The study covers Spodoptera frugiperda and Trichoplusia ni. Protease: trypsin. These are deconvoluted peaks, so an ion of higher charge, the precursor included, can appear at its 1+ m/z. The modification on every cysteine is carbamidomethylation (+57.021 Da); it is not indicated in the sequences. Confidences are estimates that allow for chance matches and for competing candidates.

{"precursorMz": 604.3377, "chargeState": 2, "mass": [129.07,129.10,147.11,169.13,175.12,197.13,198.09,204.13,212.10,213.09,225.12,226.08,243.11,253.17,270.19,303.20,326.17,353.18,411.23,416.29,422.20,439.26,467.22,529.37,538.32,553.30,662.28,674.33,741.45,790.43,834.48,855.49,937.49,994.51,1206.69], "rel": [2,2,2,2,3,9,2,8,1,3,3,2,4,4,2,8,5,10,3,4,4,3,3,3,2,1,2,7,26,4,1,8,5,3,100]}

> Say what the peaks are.
| m/z | ion |
|---|---|
| 147.11 | y1 |
| 204.13 | y2 |
| 303.20 | y3 |
| 416.29 | y4 |
| 529.37 | y5 |
| 741.45 | y7 |
| 855.49 | y8 |
| 225.12 | b2 |
| 353.18 | b3 |
| 467.22 | b4 |
| 129.10 | y1-H2O |
| 662.28 | b6-NH3 |
| 197.13 | a2 |
| 326.17 | int PDI |
| 439.26 | int PDII |
| 538.32 | int PDIIV |

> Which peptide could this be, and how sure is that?
(pyro)-QIQNPDIIVGK (99%)

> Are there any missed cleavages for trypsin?
Count: 0.

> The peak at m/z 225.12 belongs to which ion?
The m/z 225.12 peak is b2, meaning the first 2 residues (QI), charge 1+.

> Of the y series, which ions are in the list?
y1, y2, y3, y4, y5, y7 and y8.

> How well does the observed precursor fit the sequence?
The calculated m/z is 604.3377, so the error is 0.0 ppm.